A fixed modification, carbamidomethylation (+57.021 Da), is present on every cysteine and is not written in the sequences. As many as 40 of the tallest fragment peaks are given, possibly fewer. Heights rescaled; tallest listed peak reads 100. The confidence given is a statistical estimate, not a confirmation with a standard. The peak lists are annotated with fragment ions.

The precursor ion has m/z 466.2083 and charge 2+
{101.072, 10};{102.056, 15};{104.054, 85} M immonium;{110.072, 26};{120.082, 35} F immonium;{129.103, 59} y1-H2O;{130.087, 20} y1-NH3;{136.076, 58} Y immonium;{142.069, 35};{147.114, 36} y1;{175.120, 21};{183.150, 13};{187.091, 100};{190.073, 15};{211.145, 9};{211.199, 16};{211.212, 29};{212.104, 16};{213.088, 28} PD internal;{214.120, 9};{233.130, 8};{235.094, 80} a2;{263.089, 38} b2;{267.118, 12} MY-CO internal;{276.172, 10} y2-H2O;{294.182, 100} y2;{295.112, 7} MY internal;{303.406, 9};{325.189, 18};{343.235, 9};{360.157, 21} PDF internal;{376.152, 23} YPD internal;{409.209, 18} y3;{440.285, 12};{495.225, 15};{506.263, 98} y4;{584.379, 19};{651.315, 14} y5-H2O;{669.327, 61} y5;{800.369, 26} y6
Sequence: MMYPDFK, confident
PTMs: none
Molecular formula: C43H62N8O11S2
Monoisotopic mass: 930.3979 Da
Precursor error: +4.4 ppm
Share of listed intensity explained: 67%
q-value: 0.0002

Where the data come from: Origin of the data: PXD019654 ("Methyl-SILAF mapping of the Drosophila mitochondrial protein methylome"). The specimen is from Drosophila melanogaster. The proteins underwent trypsin digestion. The method of fragmentation was HCD.